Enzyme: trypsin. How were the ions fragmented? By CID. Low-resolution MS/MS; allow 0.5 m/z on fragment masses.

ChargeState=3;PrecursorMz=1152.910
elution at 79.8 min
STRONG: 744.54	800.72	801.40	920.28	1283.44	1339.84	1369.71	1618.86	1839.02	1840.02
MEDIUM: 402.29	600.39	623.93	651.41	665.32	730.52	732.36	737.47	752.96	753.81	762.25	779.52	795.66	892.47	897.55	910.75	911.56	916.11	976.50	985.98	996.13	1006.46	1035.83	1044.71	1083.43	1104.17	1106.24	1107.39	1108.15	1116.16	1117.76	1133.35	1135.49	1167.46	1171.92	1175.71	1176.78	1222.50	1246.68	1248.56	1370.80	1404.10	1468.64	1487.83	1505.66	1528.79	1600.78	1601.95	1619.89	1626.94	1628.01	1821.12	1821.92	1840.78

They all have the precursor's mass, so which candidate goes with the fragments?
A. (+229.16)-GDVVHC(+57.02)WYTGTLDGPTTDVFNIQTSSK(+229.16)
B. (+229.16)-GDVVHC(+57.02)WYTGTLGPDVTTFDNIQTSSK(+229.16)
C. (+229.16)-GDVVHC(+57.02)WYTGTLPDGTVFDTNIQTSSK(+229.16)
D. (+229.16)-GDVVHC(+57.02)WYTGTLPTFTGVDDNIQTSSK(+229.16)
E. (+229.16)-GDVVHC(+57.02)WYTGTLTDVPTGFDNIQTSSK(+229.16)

Selected: C, (+229.16)-GDVVHC(+57.02)WYTGTLPDGTVFDTNIQTSSK(+229.16). How many b and y ions match? 22 for A, 23 for B, 30 for C, 21 for D and 22 for E.

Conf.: 0.99
Ions assigned: 402.29 [b2], 600.39 [b4], 623.93 [b8^2], 651.41 [y4], 737.47 [b5], 779.52 [y5], 892.47 [y6], 897.55 [b6], 916.11 [b14^2], 920.28 [y15^2], 976.50 [y16^2], 985.98 [b16-H2O^2], 1044.71 [b17^2], 1106.24 [y19^2], 1175.71 [b19^2], 1246.68 [b8], 1283.44 [b21^2], 1339.84 [b22^2], 1369.71 [y10], 1370.80 [y10+i], 1404.10 [b23^2], 1487.83 [b11-H2O], 1505.66 [b11], 1600.78 [b12-H2O], 1601.95 [b12-H2O+i], 1618.86 [b12], 1619.89 [b12+i], 1626.94 [y13], 1628.01 [y13+i], 1839.02 [y15], 1840.02 [y15+i]